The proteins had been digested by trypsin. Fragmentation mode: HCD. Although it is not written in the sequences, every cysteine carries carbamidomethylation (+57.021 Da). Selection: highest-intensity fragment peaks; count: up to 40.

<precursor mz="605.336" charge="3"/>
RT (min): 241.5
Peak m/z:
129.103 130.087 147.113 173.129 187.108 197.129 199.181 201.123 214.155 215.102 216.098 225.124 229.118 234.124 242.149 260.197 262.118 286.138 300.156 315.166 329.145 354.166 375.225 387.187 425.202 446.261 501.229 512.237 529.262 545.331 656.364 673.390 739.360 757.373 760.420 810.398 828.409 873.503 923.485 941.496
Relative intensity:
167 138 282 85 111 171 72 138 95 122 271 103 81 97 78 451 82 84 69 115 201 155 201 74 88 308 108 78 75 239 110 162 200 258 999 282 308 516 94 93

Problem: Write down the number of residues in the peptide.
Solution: Number of residues: 17.

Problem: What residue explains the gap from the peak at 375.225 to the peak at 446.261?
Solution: Observed 71.036, residue mass 71.037, matched to alanine (A).

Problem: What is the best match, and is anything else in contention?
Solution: QLEASLDALLSQVADLK - 99%

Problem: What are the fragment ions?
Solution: 760.420 (y(7)), 873.503 (y(8)), 260.197 (y(2)), 446.261 (y(4)), 828.409 (b(8)), 147.113 (y(1)), 810.398 (b(8)-H2O), 216.098 (int(SQ)), 757.373 (b(7)), 545.331 (y(5)), 375.225 (y(3)), 739.360 (b(7)-H2O), 129.103 (y(1)-H2O), 673.390 (y(6)), 354.166 (b(3)-NH3), 130.087 (y(1)-NH3), 201.123 (int(SL)), 315.166 (int(SQV)), 656.364 (y(6)-NH3), 225.124 (b(2)-NH3), 214.155 (a(2)), 923.485 (b(9)-H2O), 941.496 (b(9)), 425.202 (b(4)-NH3), 173.129 (int(SL-CO)), 286.138 (int(VAD)), 229.118 (int(LD)), 512.237 (b(5)-NH3), 242.149 (b(2)), 529.262 (b(5)), 387.187 (int(ASLD)), 300.156 (int(LDA))

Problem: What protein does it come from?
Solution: Mediator of RNA polymerase II transcription subunit 8 (MED8, Q96G25), residues 7 to 23.

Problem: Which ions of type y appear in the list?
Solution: y1, y2, y3, y4, y5, y6, y7 and y8.